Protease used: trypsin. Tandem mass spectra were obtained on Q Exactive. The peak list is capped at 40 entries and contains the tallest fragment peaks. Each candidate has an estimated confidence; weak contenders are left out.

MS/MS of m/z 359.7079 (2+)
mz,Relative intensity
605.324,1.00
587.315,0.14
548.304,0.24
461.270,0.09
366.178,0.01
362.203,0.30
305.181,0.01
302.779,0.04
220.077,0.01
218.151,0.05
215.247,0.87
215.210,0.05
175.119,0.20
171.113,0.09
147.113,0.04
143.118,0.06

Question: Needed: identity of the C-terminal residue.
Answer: Lysine, symbol K.

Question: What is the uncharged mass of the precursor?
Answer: The expression (m/z − 1.00728) × 2 evaluates to 717.401 Da.

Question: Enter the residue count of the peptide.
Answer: Residue count: 8.

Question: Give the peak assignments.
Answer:
147.113,y1
218.151,y2
305.181,y3
362.203,y4
461.270,y5
548.304,y6
605.324,y7
171.113,b2
587.315,y7-H2O
143.118,a2

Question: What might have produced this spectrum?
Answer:
#1 LGSVGSAK: 99%